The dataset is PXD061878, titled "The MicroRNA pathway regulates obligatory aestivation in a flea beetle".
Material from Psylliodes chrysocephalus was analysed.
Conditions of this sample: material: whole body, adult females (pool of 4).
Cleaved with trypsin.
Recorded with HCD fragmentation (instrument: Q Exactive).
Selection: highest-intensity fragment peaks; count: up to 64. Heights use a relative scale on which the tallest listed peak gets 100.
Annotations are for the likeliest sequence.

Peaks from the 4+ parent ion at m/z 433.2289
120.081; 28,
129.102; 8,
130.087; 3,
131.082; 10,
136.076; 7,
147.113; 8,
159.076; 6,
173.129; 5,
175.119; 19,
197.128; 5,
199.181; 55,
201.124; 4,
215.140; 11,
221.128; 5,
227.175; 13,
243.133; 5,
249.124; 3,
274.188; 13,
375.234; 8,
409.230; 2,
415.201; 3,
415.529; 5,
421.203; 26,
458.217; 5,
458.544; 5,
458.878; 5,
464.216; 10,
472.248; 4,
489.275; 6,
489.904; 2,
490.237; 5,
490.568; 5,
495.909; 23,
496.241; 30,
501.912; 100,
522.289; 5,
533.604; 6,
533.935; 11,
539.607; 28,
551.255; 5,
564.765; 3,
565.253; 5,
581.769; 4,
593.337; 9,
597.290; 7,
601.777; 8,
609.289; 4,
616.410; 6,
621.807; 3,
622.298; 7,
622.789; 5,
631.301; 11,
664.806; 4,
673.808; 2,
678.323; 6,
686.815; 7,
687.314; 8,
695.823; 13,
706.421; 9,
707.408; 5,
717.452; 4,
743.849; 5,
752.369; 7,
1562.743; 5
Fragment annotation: 175.119 -> y1 +R; 274.188 -> y2 +V; 375.234 -> y3 +T; 489.275 -> y4 +N; 581.769 -> y10(2+); 631.301 -> y11(2+) +V; 421.203 -> y11(3+); 695.823 -> y12(2+) +E; 464.216 -> y12(3+); 752.369 -> y13(2+) +L; 501.912 -> y13(3+); 539.607 -> y14(3+) +I; 227.175 -> b2 +LI; 472.248 -> y4-17; 622.298 -> y11-18(2+); 622.789 -> y11-17(2+); 686.815 -> y12-18(2+); 687.314 -> y12-17(2+); 743.849 -> y13-17(2+); 199.181 -> a2; 173.129 -> int. TV-28; 201.124 -> int. TV; 215.140 -> int. LE-28; 243.133 -> int. LE
Peptide: LILEVAQHLGENTVR and a calcium ion in place of two protons (+37.947 Da), position not fixed by the fragments (prob. 90%)
Protein: ATP synthase subunit beta (PSYICH_LOCUS10510, A0A9P0GE64)
Position in protein: 85-99
Organism: Psylliodes chrysocephalus
Neutral mass: 1728.886 Da